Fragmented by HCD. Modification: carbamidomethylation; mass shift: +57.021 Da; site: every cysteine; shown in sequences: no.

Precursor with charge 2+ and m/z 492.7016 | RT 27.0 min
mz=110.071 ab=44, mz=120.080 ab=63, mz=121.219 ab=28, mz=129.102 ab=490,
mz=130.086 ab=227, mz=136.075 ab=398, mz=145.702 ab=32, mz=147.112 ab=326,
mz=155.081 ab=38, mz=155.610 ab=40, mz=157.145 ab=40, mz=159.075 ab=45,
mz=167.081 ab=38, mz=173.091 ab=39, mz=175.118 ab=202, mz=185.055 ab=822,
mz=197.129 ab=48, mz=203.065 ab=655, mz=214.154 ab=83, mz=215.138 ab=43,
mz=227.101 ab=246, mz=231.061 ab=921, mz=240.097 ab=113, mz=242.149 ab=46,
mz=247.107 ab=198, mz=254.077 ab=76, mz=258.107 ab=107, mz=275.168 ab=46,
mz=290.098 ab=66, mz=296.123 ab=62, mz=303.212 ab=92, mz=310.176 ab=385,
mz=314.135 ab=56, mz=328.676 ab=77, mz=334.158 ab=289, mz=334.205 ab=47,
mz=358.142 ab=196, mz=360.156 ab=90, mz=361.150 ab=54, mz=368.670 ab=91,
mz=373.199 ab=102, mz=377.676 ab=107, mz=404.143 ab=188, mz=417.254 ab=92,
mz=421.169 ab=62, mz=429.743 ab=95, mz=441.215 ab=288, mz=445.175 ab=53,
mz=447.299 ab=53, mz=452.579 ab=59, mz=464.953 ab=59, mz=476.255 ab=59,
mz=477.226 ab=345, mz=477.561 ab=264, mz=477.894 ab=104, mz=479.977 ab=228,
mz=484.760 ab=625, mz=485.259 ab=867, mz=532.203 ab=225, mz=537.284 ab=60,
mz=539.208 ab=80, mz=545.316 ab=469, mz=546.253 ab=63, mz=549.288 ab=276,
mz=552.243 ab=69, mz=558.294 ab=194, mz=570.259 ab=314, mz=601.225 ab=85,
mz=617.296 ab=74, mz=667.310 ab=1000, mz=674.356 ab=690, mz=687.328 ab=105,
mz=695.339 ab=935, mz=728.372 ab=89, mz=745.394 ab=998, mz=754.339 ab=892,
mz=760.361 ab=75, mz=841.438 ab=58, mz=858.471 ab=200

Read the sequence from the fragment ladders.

Precursor: m/z 492.7016; charge: 2+; neutral mass: 983.389 Da.

Stepping through the y ions from the C-terminus, beginning from water plus a proton (19.018):
y1 147.112: +128.094 = K
y2 310.176: +163.064 = Y
y3 441.215: +131.039 = M
y4 570.259: +129.044 = E
y5 667.310: +97.051 = P
y6 754.339: +87.029 = S
Beyond the last y ion, up to the whole peptide (MH+): 230.06 = a gap consistent with D + D

Result: <gap 230.06>SPEMYK, incomplete where a mass is shown.

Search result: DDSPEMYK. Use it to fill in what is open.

Gap 230.06 -> DD (230.054)
Its calculated mass is 983.391 Da, and the precursor gives 983.389.

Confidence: 99%
Fragment matches: y1 at 147.112, y2 at 310.176, y3 at 441.215, y4 at 570.259, y5 at 667.310, y5 2+ at 334.158, y6 at 754.339, y6 2+ at 377.676, b2 at 231.061, y1-H2O at 129.102, y1-NH3 at 130.086, y4-H2O at 552.243, y6-H2O 2+ at 368.670, a2 at 203.065, a3 at 290.098, int. SPE-H2O at 296.123, int. SPE at 314.135, int. PEM at 358.142, int. SPEM at 445.175, imm Y at 136.075